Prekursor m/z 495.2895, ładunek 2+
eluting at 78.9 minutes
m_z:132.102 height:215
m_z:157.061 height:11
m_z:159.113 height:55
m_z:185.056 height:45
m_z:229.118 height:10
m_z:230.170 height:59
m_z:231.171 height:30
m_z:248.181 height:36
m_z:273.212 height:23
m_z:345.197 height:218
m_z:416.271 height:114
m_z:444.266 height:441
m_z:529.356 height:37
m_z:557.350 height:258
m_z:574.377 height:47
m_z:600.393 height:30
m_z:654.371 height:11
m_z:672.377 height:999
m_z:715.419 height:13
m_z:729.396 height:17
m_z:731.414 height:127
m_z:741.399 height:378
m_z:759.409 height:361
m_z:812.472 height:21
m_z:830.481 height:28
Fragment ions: 132.102 y1, 229.118 int LD, 230.170 cleaved tag, 231.171 y2, 345.197 b1, 416.271 a2, 444.266 b2, 529.356 a3, 557.350 b3, 654.371 b4-H2O, 672.377 b4, 731.414 a5, 741.399 b5-H2O, 759.409 b5
Peptide call: [+229.1629]-DVLDSVL, very high, 99%
Calculated mass: 988.5644 Da
Share of listed intensity explained: 91%
Bonds covered: 6 of 6
From protein: Dermcidin (DCD, P81605)

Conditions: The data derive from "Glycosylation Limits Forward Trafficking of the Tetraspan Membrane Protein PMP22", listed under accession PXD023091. Source species: Homo sapiens. Experimental condition: strain: HEK293; material: cell lysate; treatment: anti-myc co-immunoprecipitation (PMP22 bait); extract: anti-myc immunoprecipitate; method: TMT 6-plex, MudPIT LC-MS/MS. enzyme=trypsin. Precursor fragmentation: HCD.